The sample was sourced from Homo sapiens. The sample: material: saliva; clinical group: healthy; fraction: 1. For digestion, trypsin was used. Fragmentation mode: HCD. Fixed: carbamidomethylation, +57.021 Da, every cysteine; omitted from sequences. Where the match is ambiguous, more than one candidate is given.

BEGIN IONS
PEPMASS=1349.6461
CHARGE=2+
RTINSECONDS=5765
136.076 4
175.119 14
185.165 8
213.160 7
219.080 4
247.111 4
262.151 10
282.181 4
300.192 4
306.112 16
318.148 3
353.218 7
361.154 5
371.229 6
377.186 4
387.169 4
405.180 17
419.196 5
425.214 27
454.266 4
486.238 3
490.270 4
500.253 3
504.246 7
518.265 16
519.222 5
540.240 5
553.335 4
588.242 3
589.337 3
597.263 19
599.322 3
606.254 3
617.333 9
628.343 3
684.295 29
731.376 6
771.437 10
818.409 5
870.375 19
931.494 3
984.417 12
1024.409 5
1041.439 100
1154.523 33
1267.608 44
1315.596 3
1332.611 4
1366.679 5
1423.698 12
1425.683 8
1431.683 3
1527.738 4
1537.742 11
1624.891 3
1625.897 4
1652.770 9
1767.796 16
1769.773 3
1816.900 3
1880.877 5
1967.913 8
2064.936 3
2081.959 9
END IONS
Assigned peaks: 175.119 (y1 +R); 262.151 (y2 +S); 425.214 (y3 +Y); 540.240 (y4 +D); 597.263 (y5 +G); 684.295 (y6 +S); 870.375 (y7 +W); 984.417 (y8 +N); 1041.439 (y9 +G); 1154.523 (y10 +I); 1267.608 (y11 +L); 1366.679 (y12 +V); 1423.698 (y13 +G); 1537.742 (y14 +N); 1652.770 (y15 +D); 1767.796 (y16 +D); 1880.877 (y17 +L); 1967.913 (y18 +S); 2081.959 (y19 +N); 213.160 (b2 +VI); 300.192 (b3 +S); 371.229 (b4 +A); 518.265 (b5 +M[+15.9949]); 617.333 (b6 +V); 731.376 (b7 +N); 818.409 (b8 +S); 931.494 (b9 +L); 1332.611 (b13); 1431.683 (b14 +V); 1024.409 (y9-NH3); 2064.936 (y19-NH3); 282.181 (b3-H2O); 353.218 (b4-H2O); 454.266 (b5-CH4SO); 500.253 (b5-H2O); 553.335 (b6-CH4SO); 599.322 (b6-H2O); 1315.596 (b13-NH3); 1527.738 (b15-NH3); 185.165 (a2); 490.270 (a5); 589.337 (a6); 219.080 (AM[+15.9949] internal); 247.111 (M[+15.9949]V internal); 306.112 (SAM[+15.9949] internal); 318.148 (AM[+15.9949]V internal); 361.154 (M[+15.9949]VN internal); 405.180 (SAM[+15.9949]V internal); 419.196 (ISAM[+15.9949] internal); 136.076 (imm Y)
Interpretation: VISAM[+15.9949]VNSLDDNGVLIGNWSGDYSR
Match probability: 0.99
Formula: C115H180N32O41S
Error: +2.7 ppm
Explained intensity: 90%
Bonds covered: 23 of 24
Source protein: Protein-glutamine gamma-glutamyltransferase K (TGM1, P22735)
Observed mass: 2697.278 Da
Stretches of unproven order: V1-I2